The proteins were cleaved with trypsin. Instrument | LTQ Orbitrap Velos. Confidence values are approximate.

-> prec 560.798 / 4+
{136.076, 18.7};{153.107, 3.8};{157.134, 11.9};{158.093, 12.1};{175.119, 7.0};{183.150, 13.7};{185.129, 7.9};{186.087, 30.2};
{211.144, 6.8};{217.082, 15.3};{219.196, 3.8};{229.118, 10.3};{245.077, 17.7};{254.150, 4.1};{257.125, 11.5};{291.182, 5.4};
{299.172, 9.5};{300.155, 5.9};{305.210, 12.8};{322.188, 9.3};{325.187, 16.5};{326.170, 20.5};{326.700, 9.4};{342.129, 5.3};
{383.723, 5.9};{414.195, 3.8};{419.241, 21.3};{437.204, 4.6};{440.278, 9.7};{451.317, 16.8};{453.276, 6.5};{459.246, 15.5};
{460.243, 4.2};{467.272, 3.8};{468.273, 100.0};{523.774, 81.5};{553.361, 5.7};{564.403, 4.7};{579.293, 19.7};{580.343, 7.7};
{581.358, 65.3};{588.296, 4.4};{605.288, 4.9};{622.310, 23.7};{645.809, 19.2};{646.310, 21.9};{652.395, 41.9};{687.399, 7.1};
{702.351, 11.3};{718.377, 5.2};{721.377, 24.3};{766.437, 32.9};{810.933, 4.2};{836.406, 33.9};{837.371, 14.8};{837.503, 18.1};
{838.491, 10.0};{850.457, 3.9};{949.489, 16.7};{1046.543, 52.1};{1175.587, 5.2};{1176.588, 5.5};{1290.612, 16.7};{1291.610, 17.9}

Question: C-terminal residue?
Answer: Arginine, symbol R.

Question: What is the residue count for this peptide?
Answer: The peptide has 16 residues.

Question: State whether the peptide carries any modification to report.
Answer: Yes. Present: an iTRAQ 8-plex tag on the N-terminus.

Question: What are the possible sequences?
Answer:
#1 [iTRAQ8plex]-YIANAIDEPLDVYHFR, probability 99%

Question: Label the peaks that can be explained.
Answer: 175.119 -> y(1), 322.188 -> y(2), 459.246 -> y(3), 622.310 -> y(4), 721.377 -> y(5), 836.406 -> y(6), 949.489 -> y(7), 1046.543 -> y(8), 523.774 -> y(8)²⁺, 1175.587 -> y(9), 588.296 -> y(9)²⁺, 1290.612 -> y(10), 645.809 -> y(10)²⁺, 702.351 -> y(11)²⁺, 468.273 -> b(1), 581.358 -> b(2), 652.395 -> b(3), 766.437 -> b(4), 158.093 -> y(1)-NH3, 605.288 -> y(4)-NH3, 579.293 -> y(9)-H2O²⁺, 440.278 -> a(1), 553.361 -> a(2), 157.134 -> internal IA-CO, 183.150 -> internal PL-CO, 185.129 -> internal IA, 186.087 -> internal AN, 211.144 -> internal PL, 217.082 -> internal DE-CO, 229.118 -> internal ID, 245.077 -> internal DE, 257.125 -> internal ANA, 299.172 -> internal IAN, 300.155 -> internal AID, 326.170 -> internal PLD, 342.129 -> internal DEP, 414.195 -> internal NAID, 136.076 -> immonium Y, 305.210 -> tag ion, 646.310 -> y(10)²⁺+i, 1176.588 -> y(9)+i, 1291.610 -> y(10)+i